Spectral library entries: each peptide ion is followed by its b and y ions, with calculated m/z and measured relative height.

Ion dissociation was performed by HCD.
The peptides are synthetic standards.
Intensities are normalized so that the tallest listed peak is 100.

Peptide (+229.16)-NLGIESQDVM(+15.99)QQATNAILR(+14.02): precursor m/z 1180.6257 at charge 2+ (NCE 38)
189.13 68 y1
302.22 12 y2
344.21 100 b1
457.30 48 b2
486.34 8 y4
514.32 78 b3
588.31 32 y10++
600.38 15 y5
627.40 52 b4
701.43 7 y6
756.45 54 b5
772.47 15 y7
843.48 20 b6
900.53 14 y8
971.54 17 b7
1028.58 13 y9
1086.56 60 b8
1175.62 6 y10
1185.63 23 b9

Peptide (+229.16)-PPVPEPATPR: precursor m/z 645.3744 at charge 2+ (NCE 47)
175.12 58 y1
272.17 66 y2
327.22 19 b1
373.22 9 y3
424.28 9 b2
444.26 4 y4
523.34 67 b3
541.31 100 y5
670.35 2 y6
749.44 35 b5
767.40 21 y7
866.47 2 y8
917.53 2 b7
963.53 16 y9

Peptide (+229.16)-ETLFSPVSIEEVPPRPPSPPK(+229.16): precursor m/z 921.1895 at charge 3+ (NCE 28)
359.21 32 b1
376.28 4 y1
426.26 4 y6++
460.26 16 b2
570.38 19 y3
573.34 28 b3
601.37 100 y9++
650.90 63 y10++
657.41 3 y4
715.42 24 y11++
720.41 38 b4
779.94 8 y12++
807.45 57 b5
836.49 6 y13++
851.52 30 y6
880.00 12 y14++
956.02 29 b15++
978.06 50 y16++
1003.57 20 b7
1021.58 33 y17++
1090.60 11 b8
1095.11 26 y18++
1096.59 15 b18++
1104.67 8 y8
1151.65 9 y19++
1201.73 72 y9
1202.18 18 y20++
1203.68 11 b9
1332.72 5 b10
1461.77 15 b11
1560.84 14 b12

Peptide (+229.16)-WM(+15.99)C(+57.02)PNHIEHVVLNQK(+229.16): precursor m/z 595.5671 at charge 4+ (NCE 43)
376.28 90 y1
416.25 13 b1
484.22 7 b9+++
504.33 52 y2
517.25 3 b10+++
536.24 100 b6++
563.28 14 b2
592.78 27 b7++
618.38 60 y3
657.30 83 b8++
723.32 13 b3
725.83 21 b9++
731.46 33 y4
775.37 1 b10++
830.53 7 y5
929.60 1 y6
934.41 24 b5
1071.47 8 b6
1184.55 3 b7
1313.60 5 b8

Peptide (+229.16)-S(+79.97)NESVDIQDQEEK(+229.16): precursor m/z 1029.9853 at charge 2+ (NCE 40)
376.28 100 y1
397.17 15 b1
505.32 63 y2
511.21 4 b2
634.36 27 y3
640.25 12 b3
762.42 52 y4
877.45 32 y5
941.38 12 b6
1005.51 22 y6
1118.59 25 y7
1182.52 3 b8
1233.62 13 y8
1419.72 6 y10

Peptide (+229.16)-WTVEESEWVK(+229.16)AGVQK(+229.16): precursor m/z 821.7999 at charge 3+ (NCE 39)
376.28 89 y1
416.25 100 b1
504.33 68 y2
517.30 80 b2
544.86 48 y6++
594.40 30 y7++
603.40 17 y3
616.37 41 b3
660.42 93 y4
687.44 44 y8++
731.46 99 y5
745.41 53 b4
751.96 10 y9++
795.47 24 y10++
860.00 18 y11++
866.97 41 b10++
874.45 37 b5
902.49 16 b11++
924.52 16 y12++
931.00 15 b12++
961.48 23 b6
974.05 10 y13++
980.53 8 b13++
1024.58 22 y14++
1044.56 13 b14++
1088.72 34 y6
1090.53 52 b7
1276.60 15 b8
1373.87 9 y8
1375.67 13 b9

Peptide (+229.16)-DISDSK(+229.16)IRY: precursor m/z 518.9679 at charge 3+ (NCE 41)
182.08 6 y1
338.18 7 y2
345.20 54 b1
448.28 53 y5++
451.27 6 y3
458.28 31 b2
505.80 3 y6++
545.31 22 b3
549.31 8 y7++
552.82 80 b6++
605.85 31 y8++
609.36 24 b7++
660.34 100 b4
747.37 12 b5
895.56 3 y5
1010.58 3 y6
1097.62 6 y7

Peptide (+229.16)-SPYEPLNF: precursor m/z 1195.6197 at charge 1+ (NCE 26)
280.13 2 y2
317.20 12 b1
490.27 16 y4
577.32 10 b3
619.31 2 y5
706.36 100 b4
803.41 5 b5
879.42 27 y7
916.50 17 b6
1030.54 21 b7

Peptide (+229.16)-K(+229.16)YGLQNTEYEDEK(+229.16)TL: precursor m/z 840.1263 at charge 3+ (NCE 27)
524.83 25 b5++
581.85 25 b6++
632.38 50 b7++
696.90 100 b8++
719.45 25 y4
778.43 50 b9++
842.95 25 b10++
900.46 25 b11++
963.52 25 y6
1126.58 25 y7

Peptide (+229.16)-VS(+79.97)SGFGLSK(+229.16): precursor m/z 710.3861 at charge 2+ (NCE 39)
329.24 100 b1
376.28 75 y1
463.31 91 y2
576.39 22 y3
633.41 59 y4
780.48 21 y5
837.50 46 y6
924.54 44 y7

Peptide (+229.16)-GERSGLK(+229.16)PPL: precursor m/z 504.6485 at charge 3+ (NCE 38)
132.10 3 y1
229.15 54 y2
286.67 12 b3++
326.21 100 y3
330.19 1 b4++
358.70 3 b5++
415.24 3 b6++
416.23 6 b2
548.86 6 y8++
593.87 13 b7++
613.38 3 y9++
642.40 7 b8++
683.47 6 y4
829.47 7 b6
853.57 1 y6
940.60 3 y7

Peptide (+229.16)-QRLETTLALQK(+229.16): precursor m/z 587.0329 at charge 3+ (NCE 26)
504.33 67 y2
536.32 33 b7++
571.84 100 b8++
617.42 33 y3
628.38 67 b9++